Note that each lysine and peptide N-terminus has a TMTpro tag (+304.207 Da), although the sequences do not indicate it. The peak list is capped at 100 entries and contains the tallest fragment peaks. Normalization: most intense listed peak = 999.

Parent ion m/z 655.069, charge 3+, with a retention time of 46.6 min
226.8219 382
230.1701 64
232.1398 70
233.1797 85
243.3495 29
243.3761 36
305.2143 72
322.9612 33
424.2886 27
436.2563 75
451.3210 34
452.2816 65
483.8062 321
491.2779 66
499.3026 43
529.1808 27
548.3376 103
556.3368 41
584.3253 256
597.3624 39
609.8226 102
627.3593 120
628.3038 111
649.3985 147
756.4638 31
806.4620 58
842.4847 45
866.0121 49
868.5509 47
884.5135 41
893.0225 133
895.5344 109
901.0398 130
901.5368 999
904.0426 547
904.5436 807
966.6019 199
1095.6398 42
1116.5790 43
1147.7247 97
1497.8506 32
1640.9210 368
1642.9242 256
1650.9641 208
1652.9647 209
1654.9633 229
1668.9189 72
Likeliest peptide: MKEPVYKR
Chance of being right: 0.90
Not ruled out: none close
Modified residues: only the fixed ones; Share of listed intensity explained: 15%; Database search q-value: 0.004; From protein: Uridylate kinase (pyrH, Q6MGY5); Order taken from the database: P4-V5, Y6-R8
Assignments: [(483.8062, "y5^2"), (966.6019, "y5"), (649.3985, "p-NH3^3"), (548.3376, "y6^2"), (436.2563, "b1"), (305.2143, "cleaved tag"), (868.5509, "b2"), (499.3026, "b3^2"), (1095.6398, "y6"), (597.3624, "b5^2")]

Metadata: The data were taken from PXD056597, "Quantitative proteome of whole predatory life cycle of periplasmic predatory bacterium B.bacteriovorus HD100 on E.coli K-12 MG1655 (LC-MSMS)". The material is from Bdellovibrio bacteriovorus HD100. Sample details: strain: HD100 and K-12 MG1655; material: cell pellet; genotype: wild type; medium: Ca/HEPES buffer. Protease: trypsin. Instrument for these spectra: Orbitrap Fusion Lumos.